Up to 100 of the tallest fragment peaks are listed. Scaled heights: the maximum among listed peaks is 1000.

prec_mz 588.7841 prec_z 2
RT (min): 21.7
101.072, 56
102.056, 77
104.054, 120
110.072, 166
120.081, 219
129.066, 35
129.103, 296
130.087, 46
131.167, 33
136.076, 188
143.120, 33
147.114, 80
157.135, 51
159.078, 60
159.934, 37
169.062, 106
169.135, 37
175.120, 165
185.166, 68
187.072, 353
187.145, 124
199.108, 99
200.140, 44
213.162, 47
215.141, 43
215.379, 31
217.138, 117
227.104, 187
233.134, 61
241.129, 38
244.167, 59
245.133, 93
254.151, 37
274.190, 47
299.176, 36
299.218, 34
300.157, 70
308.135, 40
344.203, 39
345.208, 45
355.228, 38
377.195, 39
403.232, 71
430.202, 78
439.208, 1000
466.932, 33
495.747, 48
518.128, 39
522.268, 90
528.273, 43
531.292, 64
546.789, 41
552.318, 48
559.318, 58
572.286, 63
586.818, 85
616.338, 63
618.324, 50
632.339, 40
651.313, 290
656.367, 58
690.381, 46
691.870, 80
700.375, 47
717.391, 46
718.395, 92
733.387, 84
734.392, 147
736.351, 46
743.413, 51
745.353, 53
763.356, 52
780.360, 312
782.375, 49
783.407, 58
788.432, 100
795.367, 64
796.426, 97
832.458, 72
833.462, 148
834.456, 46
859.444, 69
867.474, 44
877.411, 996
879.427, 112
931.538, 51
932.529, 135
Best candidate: EGLPEEEAFR [0.99]
Modified residues: none | Explained intensity: 46% | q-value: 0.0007 | From protein: Amidohydrolase (DEACI_0623, A0A8S0WMQ7) | Protein positions: 328-337
Ions assigned:
- y1 +R, 175.120
- y4 +EAF, 522.268
- y5 +E, 651.313
- y6 +E, 780.360
- y7 +P, 877.411
- y7^2, 439.208
- y8^2 +L, 495.747
- b2 +EG, 187.072
- b3 +L, 300.157
- y7-H2O^2, 430.202
- b2-H2O, 169.062
- a1, 102.056
- a2, 159.078
- PE-CO internal, 199.108
- PE internal, 227.104
- imm(F), 120.081

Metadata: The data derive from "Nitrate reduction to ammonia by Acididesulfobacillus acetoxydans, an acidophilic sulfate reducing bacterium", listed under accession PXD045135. The biological material was derived from Acididesulfobacillus acetoxydans. Sample details: strain: DSM 29876; material: cells; medium: anoxic basal medium with glycerol and yeast extract; time: mid-exponential phase; treatment: nitrate as electron acceptor (20 mM nitrate). Digestion protease: trypsin. Measured on Orbitrap Exploris 480 (HCD).